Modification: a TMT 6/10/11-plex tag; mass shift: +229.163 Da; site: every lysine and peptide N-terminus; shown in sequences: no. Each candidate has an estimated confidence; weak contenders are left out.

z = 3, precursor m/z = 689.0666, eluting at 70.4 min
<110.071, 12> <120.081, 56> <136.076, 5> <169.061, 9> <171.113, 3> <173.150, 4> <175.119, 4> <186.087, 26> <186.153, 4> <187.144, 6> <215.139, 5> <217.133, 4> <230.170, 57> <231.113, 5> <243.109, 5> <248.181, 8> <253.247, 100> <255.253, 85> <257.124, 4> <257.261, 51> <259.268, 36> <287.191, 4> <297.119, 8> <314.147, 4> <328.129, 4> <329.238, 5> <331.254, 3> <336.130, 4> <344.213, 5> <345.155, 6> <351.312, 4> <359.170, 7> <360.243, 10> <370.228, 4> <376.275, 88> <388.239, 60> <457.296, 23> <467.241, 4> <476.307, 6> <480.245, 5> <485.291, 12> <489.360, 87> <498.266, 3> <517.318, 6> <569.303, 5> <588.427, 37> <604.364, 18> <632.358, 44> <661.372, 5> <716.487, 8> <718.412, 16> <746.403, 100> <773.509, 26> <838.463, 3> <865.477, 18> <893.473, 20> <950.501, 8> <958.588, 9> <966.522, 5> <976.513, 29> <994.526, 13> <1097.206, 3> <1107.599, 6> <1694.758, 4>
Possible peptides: {"GTPFNFTLGQGQVIK": "99%"}
Theoretical neutral mass: 2064.1774 Da
Source protein: peptidylprolyl isomerase (KIW84_046116, A0A9D4XQM5)
Measured neutral mass: 2064.178 Da
Interpreted peaks: imm F 120.08, internal LG 171.11, internal GQ 186.09, internal TL-CO 187.14, internal TL 215.14, cleaved tag 230.17, internal GQG 243.11, b1+ 287.19, internal QGQ 314.15, internal PFN 359.17, a2+ 360.24, b2-H2O+ 370.23, y1+ 376.28, b2+ 388.24, a3+ 457.30, b3+ 485.29, y2+ 489.36, y3+ 588.43, a4+ 604.36, b4+ 632.36, y4+ 716.49, a5+ 718.41, b5+ 746.40, y5+ 773.51, a6+ 865.48, b6+ 893.47, y7+ 958.59, a7+ 966.52, b7-H2O+ 976.51, b7+ 994.53, b8+ 1107.60

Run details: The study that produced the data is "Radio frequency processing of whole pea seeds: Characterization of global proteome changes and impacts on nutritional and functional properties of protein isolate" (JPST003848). The origin of the sample is Lathyrus oleraceus subsp. oleraceus. The sample: material: seed protein isolate. The peptides result from digestion with trypsin. Data were collected on Q Exactive.